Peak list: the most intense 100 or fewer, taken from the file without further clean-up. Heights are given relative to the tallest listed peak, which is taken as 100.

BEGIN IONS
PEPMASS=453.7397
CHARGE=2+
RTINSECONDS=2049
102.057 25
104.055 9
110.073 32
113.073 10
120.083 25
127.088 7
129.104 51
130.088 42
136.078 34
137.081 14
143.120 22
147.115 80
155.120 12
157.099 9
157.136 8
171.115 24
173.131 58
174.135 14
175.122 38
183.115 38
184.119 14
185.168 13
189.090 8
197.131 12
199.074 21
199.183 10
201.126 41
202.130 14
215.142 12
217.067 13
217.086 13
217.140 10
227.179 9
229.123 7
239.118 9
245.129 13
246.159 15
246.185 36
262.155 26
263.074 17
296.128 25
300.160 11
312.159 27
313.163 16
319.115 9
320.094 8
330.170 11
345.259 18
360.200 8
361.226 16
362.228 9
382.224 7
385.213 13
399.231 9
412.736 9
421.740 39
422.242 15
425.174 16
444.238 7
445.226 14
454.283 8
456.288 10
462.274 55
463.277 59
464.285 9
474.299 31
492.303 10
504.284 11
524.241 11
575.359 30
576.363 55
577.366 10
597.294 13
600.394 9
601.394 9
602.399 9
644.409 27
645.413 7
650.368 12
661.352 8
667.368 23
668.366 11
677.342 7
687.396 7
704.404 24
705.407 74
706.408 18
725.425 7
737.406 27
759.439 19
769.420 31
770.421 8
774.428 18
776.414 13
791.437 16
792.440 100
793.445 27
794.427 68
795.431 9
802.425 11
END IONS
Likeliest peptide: M[Oxidation]DGIEVVK (0.99)
Mods: oxidation on M1 | Explained intensity: 23% | Observed mass: 905.465 Da
Peak labels:
102.057 imm E
104.055 imm M
129.104 y1-18
130.088 y1-17
147.115 y1
199.074 b2-64
246.185 y2
263.074 b2
320.094 b3
345.259 y3
421.740 precursor-64^2
422.242 precursor-64^2 M+1
445.226 precursor-17^2
456.288 y4-18
474.299 y4
597.294 b6-64
644.409 y6
645.413 y6 M+1
759.439 y7
Probable co-eluting peptide: LSEITVSR/2 at m/z 452.76, with y1 175.122, b2 201.126, y2 262.155, b3 330.170, y3 361.226, y4 462.274, y5 575.359, y6 704.404, y7 791.437

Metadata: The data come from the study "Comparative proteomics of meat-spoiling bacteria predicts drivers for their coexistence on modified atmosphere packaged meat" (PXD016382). Sample conditions: material: bacterial cells; medium: meat simulation medium; time: exponential growth phase. Digestion: trypsin. The mass spectrometer used was Q Exactive HF-X, with HCD as the fragmentation method.